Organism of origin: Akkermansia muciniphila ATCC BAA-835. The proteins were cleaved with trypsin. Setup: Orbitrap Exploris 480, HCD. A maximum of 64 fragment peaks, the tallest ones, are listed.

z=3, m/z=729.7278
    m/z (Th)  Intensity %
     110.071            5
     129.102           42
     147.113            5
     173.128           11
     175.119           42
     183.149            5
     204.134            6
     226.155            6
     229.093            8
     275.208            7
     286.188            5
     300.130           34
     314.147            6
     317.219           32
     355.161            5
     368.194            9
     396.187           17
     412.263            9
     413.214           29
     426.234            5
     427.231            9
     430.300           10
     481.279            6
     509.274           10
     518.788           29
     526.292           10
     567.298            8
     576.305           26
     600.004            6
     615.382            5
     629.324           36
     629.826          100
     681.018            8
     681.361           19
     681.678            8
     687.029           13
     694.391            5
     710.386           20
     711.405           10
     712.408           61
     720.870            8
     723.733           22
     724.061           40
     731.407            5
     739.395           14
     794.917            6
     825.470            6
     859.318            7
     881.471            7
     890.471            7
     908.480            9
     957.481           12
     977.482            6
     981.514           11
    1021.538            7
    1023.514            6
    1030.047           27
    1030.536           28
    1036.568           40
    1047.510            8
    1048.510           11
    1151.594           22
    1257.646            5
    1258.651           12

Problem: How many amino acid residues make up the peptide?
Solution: 20 residues.

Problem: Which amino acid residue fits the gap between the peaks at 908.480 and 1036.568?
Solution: Here the gap is 128.088, a match for lysine (K) with its residue mass of 128.095.

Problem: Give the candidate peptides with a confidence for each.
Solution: KPAEGVQPTKDPNGWGLHKK
Reliability: 99%
Not ruled out: nothing close

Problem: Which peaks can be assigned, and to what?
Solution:
- immonium H, 110.071
- y1-H2O, 129.102
- y1, 147.113
- b2, 226.155
- y2, 275.208
- internal-PAEG, 355.161
- y3, 412.263
- b4, 426.234
- b10²⁺, 518.788
- b11-H2O²⁺, 567.298
- b11²⁺, 576.305
- y19³⁺, 687.029
- b7, 710.386
- precursor-H2O³⁺, 723.733
- precursor-NH3³⁺, 724.061
- y13²⁺, 739.395
- y14-NH3²⁺, 794.917
- y7, 825.470
- y16²⁺, 881.471
- b9-H2O, 890.471
- b9, 908.480
- y18²⁺, 981.514
- y19-NH3²⁺, 1021.538
- y19²⁺, 1030.047
- b10, 1036.568
- b11, 1151.594